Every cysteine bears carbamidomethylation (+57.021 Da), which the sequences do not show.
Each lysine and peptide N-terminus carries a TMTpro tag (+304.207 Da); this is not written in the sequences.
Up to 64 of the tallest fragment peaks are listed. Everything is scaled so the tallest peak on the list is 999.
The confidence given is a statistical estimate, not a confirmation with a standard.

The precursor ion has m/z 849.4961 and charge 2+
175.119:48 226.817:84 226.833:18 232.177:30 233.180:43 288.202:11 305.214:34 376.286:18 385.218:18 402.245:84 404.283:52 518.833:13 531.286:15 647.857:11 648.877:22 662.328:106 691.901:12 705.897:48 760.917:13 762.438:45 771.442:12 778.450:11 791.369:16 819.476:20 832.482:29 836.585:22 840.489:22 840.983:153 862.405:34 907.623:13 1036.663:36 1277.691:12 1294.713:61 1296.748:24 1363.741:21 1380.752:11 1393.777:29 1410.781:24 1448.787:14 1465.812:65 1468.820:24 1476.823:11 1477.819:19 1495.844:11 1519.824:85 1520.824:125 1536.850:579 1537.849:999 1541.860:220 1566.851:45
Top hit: VKAEMENLR
Confidence: very strong
Modified residues: only the fixed ones
Chemical formula: C61[13C]14H130N16[15N]4O21S
Calculated monoisotopic mass: 1696.9791 Da
Precursor mass error: -0.9 ppm
Bonds covered: 8 of 8
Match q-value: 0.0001
Observed mass: 1696.978 Da
Stretches of unproven order: none
Ion assignments: 175.12 y1; 288.20 y2; 305.21 intact tag; 376.29 a1; 385.22 y3-17; 402.25 y3; 404.28 b1; 518.83 b4^2; 531.29 y4; 647.86 y8^2; 648.88 b6^2; 662.33 y5; 705.90 b7^2; 762.44 b8^2; 791.37 y6; 836.59 b2; 840.49 p-18^2; 840.98 p-17^2; 862.41 y7; 907.62 b3; 1036.66 b4; 1277.69 y8-17; 1294.71 y8; 1296.75 b6; 1393.78 b7-17; 1410.78 b7

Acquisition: The protease here was trypsin. What were the spectra measured on? Orbitrap Fusion Lumos.